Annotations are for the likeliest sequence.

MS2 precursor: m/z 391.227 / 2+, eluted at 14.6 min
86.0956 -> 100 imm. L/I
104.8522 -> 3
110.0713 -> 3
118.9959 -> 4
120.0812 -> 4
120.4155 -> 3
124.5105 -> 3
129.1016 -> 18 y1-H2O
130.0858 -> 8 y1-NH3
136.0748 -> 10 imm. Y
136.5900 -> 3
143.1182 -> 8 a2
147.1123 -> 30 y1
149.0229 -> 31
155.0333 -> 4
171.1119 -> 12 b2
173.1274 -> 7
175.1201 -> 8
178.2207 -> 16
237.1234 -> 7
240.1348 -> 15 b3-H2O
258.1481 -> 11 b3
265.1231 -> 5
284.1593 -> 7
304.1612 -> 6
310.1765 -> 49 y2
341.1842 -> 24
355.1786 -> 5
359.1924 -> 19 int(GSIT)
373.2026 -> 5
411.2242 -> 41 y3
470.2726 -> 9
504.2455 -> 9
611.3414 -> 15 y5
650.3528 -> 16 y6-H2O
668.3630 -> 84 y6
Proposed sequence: IGSITYK
Probability correct: 0.99
Competing matches: -
Monoisotopic mass: 780.4382 Da
Backbone bonds with an ion: 6 of 6
Protein match: Large ribosomal subunit protein uL11c (rpl11, M9PS16)
Location: 97-103
Precursor neutral mass: 780.439 Da
Residues the ladder does not order: none

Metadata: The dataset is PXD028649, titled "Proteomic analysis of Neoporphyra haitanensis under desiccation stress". The biological material was derived from Pyropia haitanensis. The sample: material: thalli; treatment: desiccation to 5% relative water content. The proteins were cleaved with trypsin. Fragmentation was carried out by HCD, with Orbitrap Fusion Lumos as the instrument.